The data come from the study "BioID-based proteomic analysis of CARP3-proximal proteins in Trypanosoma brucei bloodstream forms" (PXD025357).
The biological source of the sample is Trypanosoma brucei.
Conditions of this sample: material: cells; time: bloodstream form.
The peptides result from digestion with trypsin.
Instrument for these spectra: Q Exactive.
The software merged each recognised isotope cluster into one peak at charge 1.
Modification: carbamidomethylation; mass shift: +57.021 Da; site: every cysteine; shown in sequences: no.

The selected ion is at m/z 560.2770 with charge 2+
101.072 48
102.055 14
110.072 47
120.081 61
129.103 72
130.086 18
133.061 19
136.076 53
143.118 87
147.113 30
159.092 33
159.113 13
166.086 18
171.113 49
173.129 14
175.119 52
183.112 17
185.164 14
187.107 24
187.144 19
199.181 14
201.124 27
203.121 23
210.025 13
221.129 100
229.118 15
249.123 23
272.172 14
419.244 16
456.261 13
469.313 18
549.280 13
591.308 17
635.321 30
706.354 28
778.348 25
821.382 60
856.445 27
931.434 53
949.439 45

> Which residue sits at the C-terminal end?
Arginine [R].

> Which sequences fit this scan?
AVQDASEMLR (firm)

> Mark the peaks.
175.119 [y1] | 419.244 [y3] | 635.321 [y5] | 706.354 [y6] | 821.382 [y7] | 949.439 [y8] | 171.113 [b2] | 931.434 [y8-H2O] | 143.118 [a2] | 101.072 [imm(Q)] | 102.055 [imm(E)]

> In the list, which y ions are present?
y1, y3, y5, y6, y7 and y8.

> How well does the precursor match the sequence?
The m/z calculates to 560.2768, so the error is +0.4 ppm.

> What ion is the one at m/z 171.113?
That's b2 at m/z 171.113, in other words the first 2 residues (AV), charge 1+.

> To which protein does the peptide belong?
Kinetoplast DNA-associated protein, putative (Tb10.6k15.1600, Q38A85), residues 159 to 168.